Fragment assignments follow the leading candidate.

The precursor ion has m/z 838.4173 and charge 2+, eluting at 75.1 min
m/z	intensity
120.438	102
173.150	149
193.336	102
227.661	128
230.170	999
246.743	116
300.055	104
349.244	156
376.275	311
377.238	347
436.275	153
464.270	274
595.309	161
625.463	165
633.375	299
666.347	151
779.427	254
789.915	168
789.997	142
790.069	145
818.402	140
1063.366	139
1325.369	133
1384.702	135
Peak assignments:
ion	m/z
y_1	376.275
y_3	633.375
b_1	377.238
b_2	464.270
b_3	595.309
b_4	666.347
b_5	779.427
a_1	349.244
a_2	436.275
intact tag	230.170
Match: [TMT6plex]-FSMALC[Methylthio]DQEK[TMT6plex]
Estimated confidence: high, 99%
Modifications: a TMT 6/10/11-plex tag on the N-terminus, methylthio (MMTS) blocking on C6 and a TMT 6/10/11-plex tag on K10
Formula: C66[13C]8H120N14[15N]2O21S3
Bonds covered: 7 of 9
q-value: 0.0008
Observed mass: 1674.820 Da
Order not shown by the fragments: C6-D7, Q8-E9

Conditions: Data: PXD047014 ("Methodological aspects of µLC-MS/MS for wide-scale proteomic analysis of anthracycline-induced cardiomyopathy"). The specimen is from Oryctolagus cuniculus. The sample: strain: New Zealand White; material: left ventricular myocardium; tmt channels: daunorubicin-treated and saline control, 3 animals each. Cleaved with trypsin. Instrument = Q Exactive; fragmentation = HCD.